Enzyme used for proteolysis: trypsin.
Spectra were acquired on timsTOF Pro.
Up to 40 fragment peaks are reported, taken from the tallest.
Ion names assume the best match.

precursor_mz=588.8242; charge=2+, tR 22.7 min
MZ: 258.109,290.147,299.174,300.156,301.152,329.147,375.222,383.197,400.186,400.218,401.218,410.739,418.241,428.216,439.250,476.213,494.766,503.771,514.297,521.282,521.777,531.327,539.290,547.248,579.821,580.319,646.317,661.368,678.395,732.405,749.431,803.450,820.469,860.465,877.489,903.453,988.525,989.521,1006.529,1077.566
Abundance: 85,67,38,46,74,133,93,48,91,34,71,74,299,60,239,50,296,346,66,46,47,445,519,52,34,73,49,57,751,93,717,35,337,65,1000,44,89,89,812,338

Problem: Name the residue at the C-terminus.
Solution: Arginine, symbol R.

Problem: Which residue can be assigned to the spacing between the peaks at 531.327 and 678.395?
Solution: A gap of 147.068 fits phenylalanine (F), residue mass 147.068.

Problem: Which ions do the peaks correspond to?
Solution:
290.147 → y2
418.241 → y3
531.327 → y4
678.395 → y5
749.431 → y6
375.222 → y6++
820.469 → y7
410.739 → y7++
877.489 → y8
439.250 → y8++
1006.529 → y9
503.771 → y9++
1077.566 → y10
539.290 → y10++
300.156 → b3
428.216 → b5
646.317 → b7
401.218 → y3-NH3
514.297 → y4-NH3
661.368 → y5-NH3
732.405 → y6-NH3
803.450 → y7-NH3
860.465 → y8-NH3
988.525 → y9-H2O
494.766 → y9-H2O++
400.218 → a5
579.821 → parent-H2O++
258.109 → internal AEG
329.147 → internal AEGA
989.521 → y9-H2O isotope

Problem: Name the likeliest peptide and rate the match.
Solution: VAEGAAFIKDR (confidence 0.99)

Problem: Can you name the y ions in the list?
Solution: y2, y3, y4, y5, y6, y7, y8, y9 and y10.

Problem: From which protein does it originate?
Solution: Lea-1B' (D4NWG0), residues 142 to 152.

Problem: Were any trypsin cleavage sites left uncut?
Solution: It contains 1, located after K9.

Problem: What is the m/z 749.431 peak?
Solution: What appears at m/z 749.431 is y6, namely the last 6 residues (AFIKDR), charge 1+.